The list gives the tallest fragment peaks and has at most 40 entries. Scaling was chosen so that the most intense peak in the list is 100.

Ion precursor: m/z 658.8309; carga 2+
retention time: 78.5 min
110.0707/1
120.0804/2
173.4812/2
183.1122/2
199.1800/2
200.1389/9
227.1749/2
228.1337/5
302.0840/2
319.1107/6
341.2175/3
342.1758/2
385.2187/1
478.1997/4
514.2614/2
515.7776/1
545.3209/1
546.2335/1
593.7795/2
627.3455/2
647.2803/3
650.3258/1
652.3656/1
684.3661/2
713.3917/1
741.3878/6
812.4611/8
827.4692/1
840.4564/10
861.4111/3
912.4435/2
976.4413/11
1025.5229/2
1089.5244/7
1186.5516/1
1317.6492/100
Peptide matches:
* NLIDTITGM[Oxidation]HSV [confident, 99%]
Mods: oxidation on M9
Molecular formula: C55H93N15O20S
Theoretical neutral mass: 1315.6442 Da
Mass error: +2.3 ppm
Intensity explained: 24%
Bonds covered: 6 of 11
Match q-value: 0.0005
Neutral mass: 1315.647 Da
Order taken from the database: N1-L2, T5-I6, G8-M9, H10-V12
Annotation:
110.0707/1 "imm(H)"
120.0804/2 "?"
173.4812/2 "?"
183.1122/2 "?"
199.1800/2 "?"
200.1389/9 "a2"
227.1749/2 "?"
228.1337/5 "b2"
302.0840/2 "?"
319.1107/6 "?"
341.2175/3 "b3"
342.1758/2 "y3"
385.2187/1 "?"
478.1997/4 "?"
514.2614/2 "?"
515.7776/1 "?"
545.3209/1 "?"
546.2335/1 "y5"
593.7795/2 "?"
627.3455/2 "?"
647.2803/3 "y6"
650.3258/1 "?"
652.3656/1 "b6-H2O"
684.3661/2 "?"
713.3917/1 "?"
741.3878/6 "?"
812.4611/8 "?"
827.4692/1 "?"
840.4564/10 "?"
861.4111/3 "y8"
912.4435/2 "y9-CH4SO"
976.4413/11 "y9"
1025.5229/2 "y10-CH4SO"
1089.5244/7 "y10"
1186.5516/1 "?"
1317.6492/100 "?"

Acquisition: The biological source of the sample is Homo sapiens. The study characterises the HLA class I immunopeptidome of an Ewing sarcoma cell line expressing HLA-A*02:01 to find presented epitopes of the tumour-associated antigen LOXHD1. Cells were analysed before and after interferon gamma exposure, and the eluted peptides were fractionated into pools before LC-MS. Sample conditions: run type: fraction series; strain: SK-N-MC expressing HLA-A*02:01; material: cells; health: Ewing sarcoma; treatment: untreated; extract: HLA class I peptides (bb7.2 immunoprecipitation); fraction: 3. No digest: the peptides were measured without adding a protease. The peptides were measured on Orbitrap Fusion.